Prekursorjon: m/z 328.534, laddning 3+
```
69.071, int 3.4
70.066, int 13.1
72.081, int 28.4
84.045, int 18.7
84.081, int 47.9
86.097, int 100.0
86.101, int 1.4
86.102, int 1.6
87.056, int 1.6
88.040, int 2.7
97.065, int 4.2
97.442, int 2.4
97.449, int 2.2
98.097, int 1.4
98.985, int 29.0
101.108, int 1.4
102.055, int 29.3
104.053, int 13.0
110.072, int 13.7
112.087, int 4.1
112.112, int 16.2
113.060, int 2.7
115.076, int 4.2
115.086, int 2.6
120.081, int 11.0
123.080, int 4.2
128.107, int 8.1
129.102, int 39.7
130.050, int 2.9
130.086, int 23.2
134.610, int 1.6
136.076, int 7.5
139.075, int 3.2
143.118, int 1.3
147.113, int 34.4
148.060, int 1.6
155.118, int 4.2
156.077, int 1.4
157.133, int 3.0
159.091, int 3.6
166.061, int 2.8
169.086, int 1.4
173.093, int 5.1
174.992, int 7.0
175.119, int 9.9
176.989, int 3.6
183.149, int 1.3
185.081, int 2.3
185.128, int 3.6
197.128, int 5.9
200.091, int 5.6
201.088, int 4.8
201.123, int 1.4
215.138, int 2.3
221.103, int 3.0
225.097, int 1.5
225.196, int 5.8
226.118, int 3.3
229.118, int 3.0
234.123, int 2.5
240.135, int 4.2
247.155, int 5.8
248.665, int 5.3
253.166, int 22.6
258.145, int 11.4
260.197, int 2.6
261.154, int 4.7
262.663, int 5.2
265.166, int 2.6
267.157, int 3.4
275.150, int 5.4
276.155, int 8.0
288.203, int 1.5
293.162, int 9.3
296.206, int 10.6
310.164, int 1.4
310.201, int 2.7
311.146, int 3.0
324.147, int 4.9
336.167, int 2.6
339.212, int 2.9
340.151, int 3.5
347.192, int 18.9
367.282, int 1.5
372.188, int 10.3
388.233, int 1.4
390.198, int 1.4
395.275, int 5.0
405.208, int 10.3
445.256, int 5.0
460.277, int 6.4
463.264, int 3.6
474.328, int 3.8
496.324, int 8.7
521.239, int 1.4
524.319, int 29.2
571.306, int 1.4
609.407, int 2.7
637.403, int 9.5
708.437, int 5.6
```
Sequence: (+26.02)-LRVELAEK
Posterior probability: 75%
Close rivals: another sequence or form, probability 25%
Fragment assignments: y1 +K 147.113; y2 +E 276.155; y3 +A 347.192; y4 +L 460.277; b2 +(+26.02)-LR 296.206; b3 +V 395.275; b4 +E 524.319; b4²⁺ 262.663; b5 +L 637.403; b6 +A 708.437; y1-H2O 129.102; y1-NH3 130.086; y2-H2O 258.145; y5-H2O 571.306; b5-H2O²⁺ 310.201; a1 112.112; a3 367.282; a4 496.324; a5 609.407; immonium V 72.081; immonium E-H2O 84.045; immonium K-NH3 84.081; immonium L/I 86.097; immonium K 101.108; immonium E 102.055; immonium R-NH3 112.087

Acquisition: Material from Mus musculus was analysed. Sample conditions: material: whole brain lysate immunoprecipitate; treatment: anti-Gαo IP, GDP; dose: 100 µM nucleotide; extract: gel plug in-gel tryptic digest. The digest was prepared with trypsin. The instrument was Q Exactive Plus, and the fragmentation method was HCD.